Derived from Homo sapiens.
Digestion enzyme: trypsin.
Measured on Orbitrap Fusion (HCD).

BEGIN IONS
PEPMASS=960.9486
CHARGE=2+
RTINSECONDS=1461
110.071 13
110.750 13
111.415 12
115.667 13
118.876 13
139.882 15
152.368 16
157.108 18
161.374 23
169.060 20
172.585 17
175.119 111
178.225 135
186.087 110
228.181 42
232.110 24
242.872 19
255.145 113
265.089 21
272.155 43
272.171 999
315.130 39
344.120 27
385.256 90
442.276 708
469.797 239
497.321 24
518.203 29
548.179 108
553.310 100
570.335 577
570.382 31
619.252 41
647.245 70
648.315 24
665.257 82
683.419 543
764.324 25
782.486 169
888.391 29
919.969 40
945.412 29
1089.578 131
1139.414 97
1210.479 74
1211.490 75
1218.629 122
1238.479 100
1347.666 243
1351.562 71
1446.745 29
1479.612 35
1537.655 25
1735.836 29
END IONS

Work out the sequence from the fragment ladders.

At charge 2+, a precursor m/z of 960.9486 gives a neutral mass of 1919.883 Da.

Stepping through the y ions from the C-terminus, beginning from water plus a proton (19.018):
y1 175.119: +156.101 = R
y2 272.171: +97.052 = P
y3 385.256: +113.085 = L/I
y4 442.276: +57.020 = G
y5 570.335: +128.059 = Q
y6 683.419: +113.084 = L/I
y7 782.486: +99.067 = V
y9 1089.578: +307.092 = a gap consistent with C(+57.02) + F
y10 1218.629: +129.051 = E
y11 1347.666: +129.037 = E
y12 1446.745: +99.079 = V
Last y -> MH+ (whole peptide): 474.14 = an open gap

b series read N-terminus first; origin at a proton (1.007):
b2 186.087: +185.080 = a gap consistent with A + N, or G + Q
b3 315.130: +129.043 = E
b(n) 1139.414: +824.284 = an open gap
b(n) 1238.479: +99.065 = V
b(n) 1351.562: +113.083 = L/I
b(n) 1479.612: +128.050 = Q

Across the two ladders, b 315.130 to the complement of y 1446.745: 160.02 = C(+57.02)

These steps get as far as [185.080 Da]EC[Carbamidomethyl]VEE[307.092 Da]VLQGLPR, leaving the gaps open. Read L as L or I.

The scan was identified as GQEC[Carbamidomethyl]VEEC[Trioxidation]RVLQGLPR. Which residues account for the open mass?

185.080 Da is GQ, whose residues add up to 185.080.
307.092 Da is C[Trioxidation]R, whose residues add up to 307.095.
Peptide mass: 1919.883 Da (calculated).

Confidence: very likely
Matched peaks: y1-H2O at 157.108; b2-NH3 at 169.060; y1 at 175.119; b2 at 186.087; y2-NH3 at 255.145; y2 at 272.171; b3 at 315.130; y3 at 385.256; y4 at 442.276; y8++ at 469.797; internal-RVLQ at 497.321; y5-NH3 at 553.310; y5 at 570.335; y6 at 683.419; y7 at 782.486; y9 at 1089.578; b9 at 1139.414; a10 at 1210.479; a10 isotope at 1211.490; y10 at 1218.629; b10 at 1238.479; y11 at 1347.666; b11 at 1351.562; y12 at 1446.745; b12 at 1479.612